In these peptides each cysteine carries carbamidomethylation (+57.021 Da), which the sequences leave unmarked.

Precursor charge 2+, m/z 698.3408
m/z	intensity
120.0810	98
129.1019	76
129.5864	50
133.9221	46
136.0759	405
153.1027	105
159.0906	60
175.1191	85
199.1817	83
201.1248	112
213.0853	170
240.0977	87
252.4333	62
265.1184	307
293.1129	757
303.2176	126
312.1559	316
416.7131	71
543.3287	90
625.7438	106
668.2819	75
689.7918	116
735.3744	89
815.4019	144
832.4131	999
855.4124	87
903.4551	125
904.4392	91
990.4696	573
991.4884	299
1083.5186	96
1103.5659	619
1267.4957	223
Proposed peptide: YEISAPWMDRK, likely or YELSAPWMDRK, unlikely
Neutral mass: 1394.667 Da
Peaks accounted for, assuming the first: y1-18 = 129.1019, imm Y = 136.0759, imm W = 159.0906, internal IS = 201.1248, a2 = 265.1184, b2 = 293.1129, y2 = 303.2176, y6^2 = 416.7131, y5 = 735.3744, y6-17 = 815.4019, y6 = 832.4131, y7 = 903.4551, y8 = 990.4696, y9 = 1103.5659

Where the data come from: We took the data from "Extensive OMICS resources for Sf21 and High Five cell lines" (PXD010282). The study covers Spodoptera frugiperda and Trichoplusia ni. Recorded for this sample: strain: High Five; material: cells; extract: tryptic peptides, high pH reversed-phase prefractionated; method: MaxQuant Andromeda peak list, HCD FTMS. Digestion of the proteins employed trypsin. The peak lists were processed by MaxQuant, which moves fragments of known charge to their 1+ m/z.